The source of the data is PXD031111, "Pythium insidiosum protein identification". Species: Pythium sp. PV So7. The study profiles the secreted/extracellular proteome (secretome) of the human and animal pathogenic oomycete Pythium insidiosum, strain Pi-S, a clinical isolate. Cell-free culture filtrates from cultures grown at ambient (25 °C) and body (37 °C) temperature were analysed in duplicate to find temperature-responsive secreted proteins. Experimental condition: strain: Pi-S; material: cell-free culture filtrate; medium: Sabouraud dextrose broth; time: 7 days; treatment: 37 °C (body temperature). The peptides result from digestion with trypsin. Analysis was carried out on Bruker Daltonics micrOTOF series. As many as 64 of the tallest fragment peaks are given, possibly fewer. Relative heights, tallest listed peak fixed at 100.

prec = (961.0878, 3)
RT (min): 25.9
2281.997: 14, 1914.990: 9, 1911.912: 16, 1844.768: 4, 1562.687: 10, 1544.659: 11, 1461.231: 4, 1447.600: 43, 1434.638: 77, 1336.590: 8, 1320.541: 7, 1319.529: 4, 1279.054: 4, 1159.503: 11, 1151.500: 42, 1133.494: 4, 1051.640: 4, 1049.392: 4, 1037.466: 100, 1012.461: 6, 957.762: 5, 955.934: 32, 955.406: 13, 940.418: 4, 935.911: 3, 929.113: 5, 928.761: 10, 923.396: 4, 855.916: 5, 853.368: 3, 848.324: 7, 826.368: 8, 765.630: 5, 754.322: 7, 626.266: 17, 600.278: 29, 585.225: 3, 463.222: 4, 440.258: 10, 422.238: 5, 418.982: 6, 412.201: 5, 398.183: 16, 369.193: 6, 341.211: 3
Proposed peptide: TGPLGC[+71.0371]PEGEFC[+57.0215]QPWNPWQYQC[+57.0215]R (prob. 40%)
Precursor neutral mass: 2880.242 Da
Fragment assignments:
- y7, 1037.47
- y10, 1434.64
- b13, 1447.60
- y8, 1151.50
- b6, 600.28
- y4, 626.27
- int PWN, 398.18
- y17, 2282.00
- prec-NH3+++, 955.41
- b11, 1159.50
- b14, 1544.66
- y11, 1562.69
- b8, 826.37
- y9-NH3, 1320.54
- y5, 754.32
- y6-NH3, 923.40
- y6, 940.42
- b12, 1319.53
- b16, 1844.77
- y12-NH3++, 853.37